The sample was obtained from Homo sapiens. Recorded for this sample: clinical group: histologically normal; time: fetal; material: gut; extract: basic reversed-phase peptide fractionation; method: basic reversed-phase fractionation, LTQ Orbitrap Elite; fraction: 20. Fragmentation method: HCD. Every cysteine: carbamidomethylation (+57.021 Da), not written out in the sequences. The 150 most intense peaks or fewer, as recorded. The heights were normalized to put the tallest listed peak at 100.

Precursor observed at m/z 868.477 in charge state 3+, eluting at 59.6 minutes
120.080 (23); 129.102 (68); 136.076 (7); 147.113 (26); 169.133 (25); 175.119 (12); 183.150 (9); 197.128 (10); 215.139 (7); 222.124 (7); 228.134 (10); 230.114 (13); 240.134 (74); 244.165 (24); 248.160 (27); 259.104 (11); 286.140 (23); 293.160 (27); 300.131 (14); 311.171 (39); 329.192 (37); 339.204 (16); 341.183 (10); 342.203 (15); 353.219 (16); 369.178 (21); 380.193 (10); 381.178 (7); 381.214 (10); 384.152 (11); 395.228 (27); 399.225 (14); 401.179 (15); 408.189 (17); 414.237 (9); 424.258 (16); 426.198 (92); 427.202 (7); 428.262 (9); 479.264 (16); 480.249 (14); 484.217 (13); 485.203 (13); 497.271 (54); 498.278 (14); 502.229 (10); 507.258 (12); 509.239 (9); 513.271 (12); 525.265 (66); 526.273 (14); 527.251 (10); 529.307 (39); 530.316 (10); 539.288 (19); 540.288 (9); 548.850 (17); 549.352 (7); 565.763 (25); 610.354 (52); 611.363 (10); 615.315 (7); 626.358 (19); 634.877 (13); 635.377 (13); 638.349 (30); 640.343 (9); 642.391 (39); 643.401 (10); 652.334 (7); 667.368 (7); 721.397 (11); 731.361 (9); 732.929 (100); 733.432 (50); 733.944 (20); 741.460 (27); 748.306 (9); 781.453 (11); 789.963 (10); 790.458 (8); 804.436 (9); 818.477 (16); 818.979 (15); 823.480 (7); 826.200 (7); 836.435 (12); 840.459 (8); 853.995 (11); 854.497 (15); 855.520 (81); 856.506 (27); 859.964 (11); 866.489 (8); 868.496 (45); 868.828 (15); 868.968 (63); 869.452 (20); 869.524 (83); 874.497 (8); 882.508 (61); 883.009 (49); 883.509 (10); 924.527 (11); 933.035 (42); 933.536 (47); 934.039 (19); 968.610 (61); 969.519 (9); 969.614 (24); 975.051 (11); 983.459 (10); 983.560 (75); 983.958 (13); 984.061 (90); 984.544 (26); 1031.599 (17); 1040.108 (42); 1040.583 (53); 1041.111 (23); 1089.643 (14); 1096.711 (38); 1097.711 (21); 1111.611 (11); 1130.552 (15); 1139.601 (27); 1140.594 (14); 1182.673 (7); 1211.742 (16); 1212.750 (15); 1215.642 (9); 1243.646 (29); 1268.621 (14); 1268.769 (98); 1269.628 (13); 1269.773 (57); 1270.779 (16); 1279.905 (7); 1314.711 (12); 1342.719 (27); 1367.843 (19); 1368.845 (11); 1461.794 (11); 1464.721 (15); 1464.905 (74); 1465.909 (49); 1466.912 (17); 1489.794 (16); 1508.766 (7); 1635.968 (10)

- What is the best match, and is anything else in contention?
  [Gln->pyro-Glu]-QKADVLTTGAGNPVGDKLNVITVGPR [secure]

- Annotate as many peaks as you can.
  175.119 -> y1 +R, 329.192 -> y3 +GP, 428.262 -> y4 +V, 529.307 -> y5 +T, 642.391 -> y6 +I, 741.460 -> y7 +V, 548.850 -> y10^2 +KLN, 634.877 -> y12^2 +GD, 732.929 -> y14^2 +PV, 789.963 -> y15^2 +N, 240.134 -> b2 +[Gln->pyro-Glu]-QK, 311.171 -> b3 +A, 426.198 -> b4 +D, 525.265 -> b5 +V, 638.349 -> b6 +L, 840.459 -> b8 +TT, 513.271 -> b11^2 +GAG, 626.358 -> y12-NH3^2, 222.124 -> b2-H2O, 293.160 -> b3-H2O, 408.189 -> b4-H2O, 507.258 -> b5-H2O, 721.397 -> b7-H2O, 497.271 -> a5, 610.354 -> a6, 230.114 -> internal TGA, 286.140 -> internal ADV, 300.131 -> internal GAGN, 369.178 -> internal PVGD, 399.225 -> internal ADVL, 414.237 -> internal KADV, 427.202 -> b4 iso1, 498.278 -> a5 iso1, 526.273 -> b5 iso1, 549.352 -> y10^2 iso1, 611.363 -> a6 iso1, 635.377 -> y12^2 iso1, 733.432 -> y14^2 iso1, 790.458 -> y15^2 iso1

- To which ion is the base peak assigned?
  The signal at m/z 732.929 corresponds to y14^2, namely the last 14 residues (PVGDKLNVITVGPR), charge 2+.